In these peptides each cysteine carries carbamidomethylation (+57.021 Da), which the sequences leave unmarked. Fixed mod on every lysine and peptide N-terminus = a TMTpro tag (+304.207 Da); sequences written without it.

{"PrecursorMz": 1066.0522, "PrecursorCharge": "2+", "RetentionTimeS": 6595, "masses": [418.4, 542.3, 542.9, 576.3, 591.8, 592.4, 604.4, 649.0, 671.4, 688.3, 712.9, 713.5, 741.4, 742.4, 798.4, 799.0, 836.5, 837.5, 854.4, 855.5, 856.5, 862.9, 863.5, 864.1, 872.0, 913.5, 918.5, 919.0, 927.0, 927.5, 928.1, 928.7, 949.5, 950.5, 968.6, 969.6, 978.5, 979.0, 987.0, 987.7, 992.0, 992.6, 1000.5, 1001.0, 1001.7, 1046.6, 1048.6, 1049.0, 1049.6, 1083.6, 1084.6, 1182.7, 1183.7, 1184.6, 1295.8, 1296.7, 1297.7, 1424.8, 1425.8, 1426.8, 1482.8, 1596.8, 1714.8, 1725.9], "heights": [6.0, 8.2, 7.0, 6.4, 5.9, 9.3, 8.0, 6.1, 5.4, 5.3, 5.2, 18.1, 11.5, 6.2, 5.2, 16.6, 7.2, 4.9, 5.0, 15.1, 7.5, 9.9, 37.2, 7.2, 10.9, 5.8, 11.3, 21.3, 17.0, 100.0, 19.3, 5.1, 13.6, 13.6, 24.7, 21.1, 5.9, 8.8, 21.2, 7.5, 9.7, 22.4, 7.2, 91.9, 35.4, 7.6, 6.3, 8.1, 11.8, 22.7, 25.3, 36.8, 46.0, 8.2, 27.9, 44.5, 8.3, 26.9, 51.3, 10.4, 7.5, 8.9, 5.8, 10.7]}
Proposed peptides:
- LGEHNIDVLEGNEQFI, probability 0.99
Formula: C88[13C]7H148N22[15N]2O31
Calculated mass: 2130.0918 Da
Error: -0.9 ppm
Share of listed intensity explained: 28%
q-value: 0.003
Species: Sus scrofa
Measured neutral mass: 2130.090 Da
What each peak is: 418.4 [b1]; 576.3 [a3]; 604.4 [b3]; 712.9 [b10^2]; 713.5 [a4]; 741.4 [b4]; 742.4 [b4 M+1]; 798.4 [b12^2]; 836.5 [y7]; 855.5 [b5]; 856.5 [b5 M+1]; 862.9 [b13^2]; 927.0 [b14^2]; 949.5 [y8]; 950.5 [b6-H2O]; 968.6 [b6]; 1000.5 [b15^2]; 1048.6 [y9]; 1083.6 [b7]; 1182.7 [b8]; 1295.8 [b9]; 1424.8 [b10]

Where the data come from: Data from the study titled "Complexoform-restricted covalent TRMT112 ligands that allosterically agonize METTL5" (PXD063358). The biological material was derived from Homo sapiens. Experimental condition: strain: Ramos; material: cells; extract: streptavidin enrichment of probe-labelled proteins (protein-directed ABPP); method: TMT multiplex, MS3, Orbitrap; multiplexed conditions: DMSO or competitors FWG-1A, FWG-1B, FWG-2A, FWG-2B (50 µM, 3 h) followed by alkyne probes FWG-3A, FWG-3B, FWG-4A, FWG-4B (10 µM, 1 h); fraction: 05. Proteins were proteolysed with trypsin. Fragmentation | CID. Expect fragment mass errors of up to 0.5 m/z.